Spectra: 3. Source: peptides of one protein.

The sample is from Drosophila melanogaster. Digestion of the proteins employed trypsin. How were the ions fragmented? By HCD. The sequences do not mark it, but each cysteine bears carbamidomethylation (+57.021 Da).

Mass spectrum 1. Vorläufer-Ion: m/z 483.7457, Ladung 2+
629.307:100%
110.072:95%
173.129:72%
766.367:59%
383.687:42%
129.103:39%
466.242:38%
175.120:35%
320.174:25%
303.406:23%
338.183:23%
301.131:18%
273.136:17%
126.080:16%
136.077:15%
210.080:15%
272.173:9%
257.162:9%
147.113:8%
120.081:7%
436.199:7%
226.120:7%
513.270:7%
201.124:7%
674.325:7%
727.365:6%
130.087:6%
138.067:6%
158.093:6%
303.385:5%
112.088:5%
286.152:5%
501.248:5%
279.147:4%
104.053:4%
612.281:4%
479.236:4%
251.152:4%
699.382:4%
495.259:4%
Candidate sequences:
  SIHYYQR (prob. 98%)
Peak annotations:
629.307:100% (y4)
110.072:95% (immonium H)
173.129:72% (a2)
766.367:59% (y5)
383.687:42% (y5++)
129.103:39% (unassigned)
466.242:38% (y3)
175.120:35% (y1)
320.174:25% (b3-H2O)
303.406:23% (unassigned)
338.183:23% (b3)
301.131:18% (HY internal)
273.136:17% (HY-CO internal)
126.080:16% (unassigned)
136.077:15% (immonium Y)
210.080:15% (unassigned)
272.173:9% (unassigned)
257.162:9% (unassigned)
147.113:8% (unassigned)
120.081:7% (unassigned)
436.199:7% (unassigned)
226.120:7% (unassigned)
513.270:7% (unassigned)
201.124:7% (b2)
674.325:7% (unassigned)
727.365:6% (unassigned)
130.087:6% (unassigned)
138.067:6% (unassigned)
158.093:6% (y1-NH3)
303.385:5% (unassigned)
112.088:5% (immonium R-NH3)
286.152:5% (y2-NH3)
501.248:5% (b4)
279.147:4% (unassigned)
104.053:4% (unassigned)
612.281:4% (y4-NH3)
479.236:4% (unassigned)
251.152:4% (IH internal)
699.382:4% (unassigned)
495.259:4% (unassigned)

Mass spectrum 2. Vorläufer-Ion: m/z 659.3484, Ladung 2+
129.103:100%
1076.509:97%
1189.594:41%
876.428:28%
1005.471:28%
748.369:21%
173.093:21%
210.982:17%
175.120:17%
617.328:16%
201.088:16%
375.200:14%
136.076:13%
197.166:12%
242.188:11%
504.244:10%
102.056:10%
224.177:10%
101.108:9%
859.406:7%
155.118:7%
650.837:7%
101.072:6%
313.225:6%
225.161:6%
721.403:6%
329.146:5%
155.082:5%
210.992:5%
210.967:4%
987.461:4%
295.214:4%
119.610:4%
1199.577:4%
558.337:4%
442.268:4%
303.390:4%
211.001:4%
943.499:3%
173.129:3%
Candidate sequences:
  KLAEQMLEAER (prob. 99%)
Peak annotations:
129.103:100% (unassigned)
1076.509:97% (y9)
1189.594:41% (y10)
876.428:28% (y7)
1005.471:28% (y8)
748.369:21% (y6)
173.093:21% (AE-CO internal)
210.982:17% (unassigned)
175.120:17% (y1)
617.328:16% (y5)
201.088:16% (AE internal)
375.200:14% (y3)
136.076:13% (unassigned)
197.166:12% (unassigned)
242.188:11% (b2)
504.244:10% (y4)
102.056:10% (immonium E)
224.177:10% (b2-H2O)
101.108:9% (a1)
859.406:7% (y7-NH3)
155.118:7% (unassigned)
650.837:7% (parent-NH3++)
101.072:6% (immonium Q)
313.225:6% (b3)
225.161:6% (b2-NH3)
721.403:6% (unassigned)
329.146:5% (AEQ internal)
155.082:5% (unassigned)
210.992:5% (unassigned)
210.967:4% (unassigned)
987.461:4% (y8-H2O)
295.214:4% (b3-H2O)
119.610:4% (unassigned)
1199.577:4% (unassigned)
558.337:4% (unassigned)
442.268:4% (b4)
303.390:4% (unassigned)
211.001:4% (unassigned)
943.499:3% (b8)
173.129:3% (unassigned)

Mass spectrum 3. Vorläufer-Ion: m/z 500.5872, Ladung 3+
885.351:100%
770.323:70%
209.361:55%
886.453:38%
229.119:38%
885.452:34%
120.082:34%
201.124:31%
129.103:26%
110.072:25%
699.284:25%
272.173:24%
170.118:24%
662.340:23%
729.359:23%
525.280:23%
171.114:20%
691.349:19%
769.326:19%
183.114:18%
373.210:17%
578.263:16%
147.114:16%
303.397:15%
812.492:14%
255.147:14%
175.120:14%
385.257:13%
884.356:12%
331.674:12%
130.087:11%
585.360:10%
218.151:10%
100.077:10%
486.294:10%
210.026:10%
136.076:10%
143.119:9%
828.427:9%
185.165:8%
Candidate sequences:
  RPGVDHFLAECAK (prob. 99%)
Peak annotations:
885.351:100% (unassigned)
770.323:70% (unassigned)
209.361:55% (unassigned)
886.453:38% (unassigned)
229.119:38% (unassigned)
885.452:34% (unassigned)
120.082:34% (immonium F)
201.124:31% (y2-NH3)
129.103:26% (y1-H2O)
110.072:25% (immonium H)
699.284:25% (unassigned)
272.173:24% (unassigned)
170.118:24% (unassigned)
662.340:23% (b6)
729.359:23% (unassigned)
525.280:23% (b5)
171.114:20% (unassigned)
691.349:19% (y6)
769.326:19% (unassigned)
183.114:18% (unassigned)
373.210:17% (unassigned)
578.263:16% (y5)
147.114:16% (y1)
303.397:15% (unassigned)
812.492:14% (unassigned)
255.147:14% (unassigned)
175.120:14% (unassigned)
385.257:13% (unassigned)
884.356:12% (unassigned)
331.674:12% (b6++)
130.087:11% (y1-NH3)
585.360:10% (unassigned)
218.151:10% (y2)
100.077:10% (unassigned)
486.294:10% (unassigned)
210.026:10% (unassigned)
136.076:10% (unassigned)
143.119:9% (unassigned)
828.427:9% (unassigned)
185.165:8% (unassigned)

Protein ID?
Mitochondrial import inner membrane translocase subunit TIM50-C (ttm50, Q9W4V8).

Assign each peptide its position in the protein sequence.
SIHYYQR (199-205), RPGVDHFLAECAK (255-267), KLAEQMLEAER (398-408).

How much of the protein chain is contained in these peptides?
Residue count: 31 covered of 428 total (7%).